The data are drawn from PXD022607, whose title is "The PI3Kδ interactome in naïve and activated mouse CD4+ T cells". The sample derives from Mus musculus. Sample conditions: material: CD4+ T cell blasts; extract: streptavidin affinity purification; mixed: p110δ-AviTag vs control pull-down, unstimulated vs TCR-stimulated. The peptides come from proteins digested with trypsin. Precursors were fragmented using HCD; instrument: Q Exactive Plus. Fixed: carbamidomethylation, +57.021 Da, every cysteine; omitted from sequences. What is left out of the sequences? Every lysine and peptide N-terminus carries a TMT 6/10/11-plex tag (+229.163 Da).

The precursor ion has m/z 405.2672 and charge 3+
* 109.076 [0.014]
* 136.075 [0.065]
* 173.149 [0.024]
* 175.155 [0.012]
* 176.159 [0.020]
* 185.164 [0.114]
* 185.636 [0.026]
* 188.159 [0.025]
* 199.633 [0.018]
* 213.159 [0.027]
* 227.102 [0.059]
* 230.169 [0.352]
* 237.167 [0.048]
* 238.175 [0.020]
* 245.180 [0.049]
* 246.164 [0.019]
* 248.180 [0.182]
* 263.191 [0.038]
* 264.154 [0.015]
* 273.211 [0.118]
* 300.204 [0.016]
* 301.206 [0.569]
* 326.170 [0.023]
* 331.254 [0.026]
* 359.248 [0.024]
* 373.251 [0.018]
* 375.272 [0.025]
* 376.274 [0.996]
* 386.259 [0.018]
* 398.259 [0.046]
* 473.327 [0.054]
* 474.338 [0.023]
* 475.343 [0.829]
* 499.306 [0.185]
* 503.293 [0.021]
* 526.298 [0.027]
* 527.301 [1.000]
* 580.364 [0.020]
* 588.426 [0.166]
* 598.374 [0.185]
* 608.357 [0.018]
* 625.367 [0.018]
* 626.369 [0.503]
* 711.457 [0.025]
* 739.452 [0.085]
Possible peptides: {"APEVLVK": "99%"}
Modified residues: only the fixed ones; Molecular formula: C51[13C]8H102N10[15N]2O14; Mass error: -4.1 ppm; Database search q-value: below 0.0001; Source protein: Serine/threonine-protein phosphatase 1 regulatory subunit 10 (Ppp1r10, Q80W00); Residues the ladder does not order: none
Peak annotations:
mz,ion
527.301,b3
376.274,y1
475.343,y2
301.206,b1
626.369,b4
230.169,intact tag
598.374,a4
499.306,a3
588.426,y3
273.211,a1
185.164,internal-VL-CO
739.452,b5
227.102,internal-PE
398.259,b2
213.159,internal-VL
711.457,a5
359.248,y1-NH3
326.170,internal-PEV
238.175,y2++
608.357,b4-H2O